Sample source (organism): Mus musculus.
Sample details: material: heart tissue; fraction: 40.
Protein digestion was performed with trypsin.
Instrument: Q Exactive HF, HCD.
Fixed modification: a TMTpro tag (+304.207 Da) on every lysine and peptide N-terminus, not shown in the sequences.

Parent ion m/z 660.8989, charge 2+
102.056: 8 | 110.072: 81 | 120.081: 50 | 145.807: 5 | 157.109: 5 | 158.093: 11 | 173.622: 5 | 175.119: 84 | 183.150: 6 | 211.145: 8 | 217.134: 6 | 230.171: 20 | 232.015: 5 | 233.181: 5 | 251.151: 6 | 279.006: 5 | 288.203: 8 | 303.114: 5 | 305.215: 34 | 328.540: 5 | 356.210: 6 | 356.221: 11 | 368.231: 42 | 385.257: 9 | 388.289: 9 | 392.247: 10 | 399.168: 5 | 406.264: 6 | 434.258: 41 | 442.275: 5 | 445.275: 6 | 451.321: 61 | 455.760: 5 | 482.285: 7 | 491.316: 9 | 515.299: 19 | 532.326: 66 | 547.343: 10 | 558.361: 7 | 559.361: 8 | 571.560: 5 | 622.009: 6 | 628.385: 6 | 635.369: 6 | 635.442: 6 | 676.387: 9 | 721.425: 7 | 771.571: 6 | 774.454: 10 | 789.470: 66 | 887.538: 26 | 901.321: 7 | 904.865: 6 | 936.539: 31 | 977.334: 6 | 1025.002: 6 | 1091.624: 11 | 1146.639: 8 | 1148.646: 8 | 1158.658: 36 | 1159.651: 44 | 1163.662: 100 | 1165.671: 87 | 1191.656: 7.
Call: EILEFPIR (secure, 98%)
Modified residues: only the fixed ones | Formula: C56[13C]7H102N12[15N]2O16 | Error: +4.4 ppm | Matched intensity: 44% | Neutral mass: 1319.783 Da
Peak labels: 175.119 is y1+, 532.326 is y4+, 789.470 is b4+, 120.081 is imm(F), 368.231 is y3-NH3+, 434.258 is b1+, 305.215 is whole tag, 936.539 is b5+, 887.538 is y7+, 515.299 is y4-NH3+, 356.221 is internal-ILE, 158.093 is y1-NH3+, 774.454 is y6+, 547.343 is b2+, 385.257 is y3+, 288.203 is y2+, 102.056 is imm(E), 406.264 is a1+, 157.109 is y1-H2O+